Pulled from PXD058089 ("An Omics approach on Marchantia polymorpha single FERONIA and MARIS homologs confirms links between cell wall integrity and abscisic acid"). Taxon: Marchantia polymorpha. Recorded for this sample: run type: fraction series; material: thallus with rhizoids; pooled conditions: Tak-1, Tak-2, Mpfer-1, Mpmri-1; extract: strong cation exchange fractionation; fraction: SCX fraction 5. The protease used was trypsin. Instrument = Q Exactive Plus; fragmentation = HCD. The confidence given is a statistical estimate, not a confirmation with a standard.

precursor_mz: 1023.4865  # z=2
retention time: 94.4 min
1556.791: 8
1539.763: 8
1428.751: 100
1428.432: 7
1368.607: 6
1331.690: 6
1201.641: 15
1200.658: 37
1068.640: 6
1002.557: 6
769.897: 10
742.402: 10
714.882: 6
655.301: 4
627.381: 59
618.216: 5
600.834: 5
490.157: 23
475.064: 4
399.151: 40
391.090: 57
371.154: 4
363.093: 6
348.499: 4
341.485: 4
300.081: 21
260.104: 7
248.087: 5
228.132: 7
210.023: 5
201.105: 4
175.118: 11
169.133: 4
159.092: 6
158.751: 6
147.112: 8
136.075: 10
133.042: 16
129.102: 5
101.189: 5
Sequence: DDC[+57.0215]VQPMPTFLDPIIER
Probability: 0.99
Modified residues: carbamidomethylation on C3
Molecular formula: C89H140N22O29S2
Calculated mass: 2044.9598 Da
Mass error: -0.7 ppm
Share of listed intensity explained: 69%
Bonds covered: 9 of 16
Precursor neutral mass: 2044.958 Da
Order not fixed by the main ion series: D1-C3, P8-T9, F10-L11, P13-E16
Interpreted peaks:
mz,ion
175.118,y1
627.381,y5
742.402,y6
1002.557,y8
1200.658,y10
600.834,y10^2+
1331.690,y11
1428.751,y12
714.882,y12^2+
1556.791,y13
391.090,b3
490.157,b4
618.216,b5
1539.763,y13-17
769.897,y13-18^2+
363.093,a3
228.132,int. VQ
260.104,int. C[+57.0215]V
133.042,Imm-C(cam)